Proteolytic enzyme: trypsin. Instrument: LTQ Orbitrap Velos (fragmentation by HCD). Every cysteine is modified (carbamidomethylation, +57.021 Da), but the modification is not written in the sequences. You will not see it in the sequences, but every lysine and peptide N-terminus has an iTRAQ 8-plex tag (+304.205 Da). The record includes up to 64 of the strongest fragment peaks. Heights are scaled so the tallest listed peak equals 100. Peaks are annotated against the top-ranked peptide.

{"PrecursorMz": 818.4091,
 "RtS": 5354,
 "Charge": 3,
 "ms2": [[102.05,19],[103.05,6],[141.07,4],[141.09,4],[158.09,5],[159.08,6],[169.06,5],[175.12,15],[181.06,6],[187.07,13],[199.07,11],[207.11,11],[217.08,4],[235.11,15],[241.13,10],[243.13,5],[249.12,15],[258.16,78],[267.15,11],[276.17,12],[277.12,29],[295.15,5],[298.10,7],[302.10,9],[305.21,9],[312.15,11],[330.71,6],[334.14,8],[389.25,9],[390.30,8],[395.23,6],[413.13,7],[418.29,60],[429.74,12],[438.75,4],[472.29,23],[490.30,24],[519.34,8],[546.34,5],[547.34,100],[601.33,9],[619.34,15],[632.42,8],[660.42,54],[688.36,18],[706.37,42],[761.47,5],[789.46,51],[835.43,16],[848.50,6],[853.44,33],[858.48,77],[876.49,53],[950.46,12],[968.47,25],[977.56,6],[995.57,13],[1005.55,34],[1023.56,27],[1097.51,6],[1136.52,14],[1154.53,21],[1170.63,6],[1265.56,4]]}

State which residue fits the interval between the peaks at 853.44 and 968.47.
Spacing 115.03 -> aspartate (D), residue mass 115.03.

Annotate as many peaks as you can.
175.12 y1 | 276.17 y2 | 389.25 y3 | 490.30 y4 | 619.34 y5 | 706.37 y6 | 853.44 y7 | 968.47 y8 | 1097.51 y9 | 1154.53 y10 | 418.29 b1 | 547.34 b2 | 660.42 b3 | 789.46 b4 | 876.49 b5 | 1023.56 b6 | 1170.63 b7 | 158.09 y1-NH3 | 258.16 y2-H2O | 472.29 y4-H2O | 601.33 y5-H2O | 688.36 y6-H2O | 835.43 y7-H2O | 950.46 y8-H2O | 1136.52 y10-H2O | 1265.56 y11-H2O | 858.48 b5-H2O | 1005.55 b6-H2O | 390.30 a1 | 519.34 a2 | 632.42 a3 | 761.47 a4 | 848.50 a5 | 995.57 a6 | 159.08 internal EG-CO | 169.06 internal EG-H2O | 187.07 internal EG | 199.07 internal ES-H2O | 207.11 internal SF-CO | 217.08 internal ES | 235.11 internal SF | 243.13 internal EI | 249.12 internal FE-CO | 267.15 internal FF-CO | 277.12 internal FE | 295.15 internal FF | 302.10 internal GED | 334.14 internal FEG | 102.05 E immonium | 305.21 tag ion

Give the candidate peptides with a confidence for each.
IEIESFFEGEDFSETLTR - 90%